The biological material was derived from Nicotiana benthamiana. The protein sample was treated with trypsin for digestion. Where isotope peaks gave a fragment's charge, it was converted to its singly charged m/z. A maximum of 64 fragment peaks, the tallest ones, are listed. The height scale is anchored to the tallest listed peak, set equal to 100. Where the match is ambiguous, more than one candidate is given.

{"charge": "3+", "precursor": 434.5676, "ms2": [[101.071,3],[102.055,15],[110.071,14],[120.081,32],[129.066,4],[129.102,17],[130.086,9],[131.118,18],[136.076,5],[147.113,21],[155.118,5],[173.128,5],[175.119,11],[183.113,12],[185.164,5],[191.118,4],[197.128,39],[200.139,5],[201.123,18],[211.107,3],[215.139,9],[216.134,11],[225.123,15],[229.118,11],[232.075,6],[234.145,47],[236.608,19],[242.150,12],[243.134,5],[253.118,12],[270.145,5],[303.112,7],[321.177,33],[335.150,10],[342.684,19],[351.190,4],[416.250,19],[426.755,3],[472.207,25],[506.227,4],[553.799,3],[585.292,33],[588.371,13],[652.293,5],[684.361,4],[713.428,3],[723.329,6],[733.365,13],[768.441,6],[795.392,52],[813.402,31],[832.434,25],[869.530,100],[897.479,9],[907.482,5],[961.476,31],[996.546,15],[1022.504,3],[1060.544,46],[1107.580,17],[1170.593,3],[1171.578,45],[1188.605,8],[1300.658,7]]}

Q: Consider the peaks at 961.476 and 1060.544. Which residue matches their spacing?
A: Taking the difference yields 99.068, in agreement with valine (V), residue mass 99.068.

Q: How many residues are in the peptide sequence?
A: A total of 11 residues.

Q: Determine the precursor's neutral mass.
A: Applying (m/z − 1.00728) × 3 yields 1300.681 Da.

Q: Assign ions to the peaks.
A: {"imm Q": 101.071, "imm E": 102.055, "y1-H2O": 129.102, "y1-NH3": 130.086, "y1": 147.113, "b2-NH3": 225.123, "b2": 242.150, "y4": 506.227, "y6": 733.365, "y7": 832.434, "y8-CH4SO": 897.479, "y8": 961.476, "y9-CH4SO": 996.546, "y9": 1060.544, "y10-H2O": 1170.593, "y10-NH3": 1171.578, "y10": 1188.605}

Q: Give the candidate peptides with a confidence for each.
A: LQVEVARPM[Oxidation]DK
Estimated confidence: 0.99

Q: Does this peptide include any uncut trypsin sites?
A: Zero missed sites.

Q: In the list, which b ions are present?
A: b2.